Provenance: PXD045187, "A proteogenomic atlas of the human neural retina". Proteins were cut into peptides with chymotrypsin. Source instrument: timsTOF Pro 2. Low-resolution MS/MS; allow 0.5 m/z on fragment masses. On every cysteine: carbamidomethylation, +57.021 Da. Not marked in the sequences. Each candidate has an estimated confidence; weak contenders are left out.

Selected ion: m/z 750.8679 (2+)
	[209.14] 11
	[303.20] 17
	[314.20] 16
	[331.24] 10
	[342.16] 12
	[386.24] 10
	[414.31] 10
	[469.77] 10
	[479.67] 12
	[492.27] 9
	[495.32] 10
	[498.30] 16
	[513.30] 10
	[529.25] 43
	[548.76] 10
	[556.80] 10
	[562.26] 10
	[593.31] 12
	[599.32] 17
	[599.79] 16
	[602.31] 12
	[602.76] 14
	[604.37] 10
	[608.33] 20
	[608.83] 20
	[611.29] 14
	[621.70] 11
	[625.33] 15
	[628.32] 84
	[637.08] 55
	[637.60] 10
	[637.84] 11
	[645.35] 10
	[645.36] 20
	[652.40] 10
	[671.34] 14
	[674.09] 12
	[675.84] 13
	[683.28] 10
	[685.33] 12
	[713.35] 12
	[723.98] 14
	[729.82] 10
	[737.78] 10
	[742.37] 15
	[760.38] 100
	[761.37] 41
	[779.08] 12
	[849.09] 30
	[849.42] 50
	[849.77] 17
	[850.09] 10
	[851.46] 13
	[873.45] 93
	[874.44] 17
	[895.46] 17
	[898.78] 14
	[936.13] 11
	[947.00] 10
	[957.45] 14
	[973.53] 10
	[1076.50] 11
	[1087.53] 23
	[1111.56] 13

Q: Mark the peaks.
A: 386.24 -> a4+ | 414.31 -> b4+ | 498.30 -> y5+ | 529.25 -> b5+ | 608.33 -> y11++ | 611.29 -> b6-NH3+ | 628.32 -> b6+ | 637.08 -> y12++ | 645.36 -> y6+ | 760.38 -> y7+ | 761.37 -> y7+ iso1 | 873.45 -> y8+ | 874.44 -> y8+ iso1 | 1087.53 -> y10+

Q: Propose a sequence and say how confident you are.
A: DLGQDVIDFTGHAL
Confidence: almost certain, 99%

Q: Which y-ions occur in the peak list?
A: y5, y6, y7, y8, y10, y11 and y12.

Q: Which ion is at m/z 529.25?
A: m/z 529.25: b5+, the first 5 residues (DLGQD), charge 1+.

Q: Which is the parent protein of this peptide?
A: Rab GDP dissociation inhibitor alpha (GDI1, P31150), residues 176 to 189; the same sequence is also encoded elsewhere (other genes: 1).